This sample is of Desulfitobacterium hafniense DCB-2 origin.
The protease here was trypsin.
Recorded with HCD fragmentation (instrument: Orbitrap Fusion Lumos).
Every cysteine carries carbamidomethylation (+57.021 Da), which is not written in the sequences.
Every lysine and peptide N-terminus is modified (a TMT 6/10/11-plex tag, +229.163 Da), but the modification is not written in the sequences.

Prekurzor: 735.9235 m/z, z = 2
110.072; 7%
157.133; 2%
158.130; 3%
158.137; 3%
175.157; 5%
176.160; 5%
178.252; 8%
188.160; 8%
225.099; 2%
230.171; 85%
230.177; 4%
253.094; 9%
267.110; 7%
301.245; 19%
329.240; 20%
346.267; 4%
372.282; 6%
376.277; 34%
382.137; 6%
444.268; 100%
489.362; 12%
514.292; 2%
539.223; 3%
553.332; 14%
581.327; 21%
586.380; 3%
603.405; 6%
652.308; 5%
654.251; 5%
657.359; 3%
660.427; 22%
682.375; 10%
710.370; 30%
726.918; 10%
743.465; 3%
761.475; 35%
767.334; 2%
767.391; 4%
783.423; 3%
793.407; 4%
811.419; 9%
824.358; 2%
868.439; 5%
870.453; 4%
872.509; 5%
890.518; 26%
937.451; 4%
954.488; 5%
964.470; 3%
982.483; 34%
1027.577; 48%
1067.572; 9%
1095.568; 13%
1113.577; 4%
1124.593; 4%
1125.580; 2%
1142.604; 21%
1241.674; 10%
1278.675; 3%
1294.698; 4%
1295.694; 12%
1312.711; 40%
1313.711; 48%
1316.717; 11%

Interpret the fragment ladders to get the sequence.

A neutral mass of 1469.832 Da follows from the precursor at m/z 735.9235 with charge 2+.

Stepping through the y ions from the C-terminus, beginning from water plus a proton (19.018):
y1 376.277: +357.259 = K(+229.16)
y2 489.362: +113.085 = L/I
y3 603.405: +114.043 = N
y4 660.427: +57.022 = G
y5 761.475: +101.048 = T
y6 890.518: +129.043 = E
y7 1027.577: +137.059 = H
y8 1142.604: +115.027 = D
Mass difference, last y ion to MH+: 328.24 = V with the terminal +229.16

The b series goes from the N-terminus, and its starting value is a proton (1.007):
b1 329.240: +328.233 = V with the terminal +229.16
b2 444.268: +115.028 = D
b3 581.327: +137.059 = H
b4 710.370: +129.043 = E
b5 811.419: +101.049 = T
b6 868.439: +57.020 = G
b7 982.483: +114.044 = N
b8 1095.568: +113.085 = L/I
From the end of the b ladder to the whole peptide (MH+, less water): 357.26 = K(+229.16)

The assignment is VDHETGNIK, and calculation gives its mass as 1469.824 Da. The steps do not tell L from I, so the letters chosen there are not shown by the ladders.

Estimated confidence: 99%
Annotation: 444.268 = b2, 230.171 = whole tag, 1027.577 = y7, 761.475 = y5, 982.483 = b7, 376.277 = y1, 710.370 = b4, 890.518 = y6, 660.427 = y4, 581.327 = b3, 1142.604 = y8, 329.240 = b1, 301.245 = a1, 553.332 = a3, 1095.568 = b8, 489.362 = y2, 682.375 = a4, 726.918 = precursor-H2O^2, 811.419 = b5, 253.094 = DH internal, 1067.572 = a8, 267.110 = HE internal, 110.072 = imm. H, 382.137 = DHE internal, 603.405 = y3, 872.509 = y6-H2O, 954.488 = a7, 868.439 = b6, 793.407 = b5-H2O, 1124.593 = y8-H2O, 964.470 = b7-H2O, 783.423 = a5, 743.465 = y5-H2O, 586.380 = y3-NH3, 514.292 = y7^2, 225.099 = DH-CO internal, 1125.580 = y8-NH3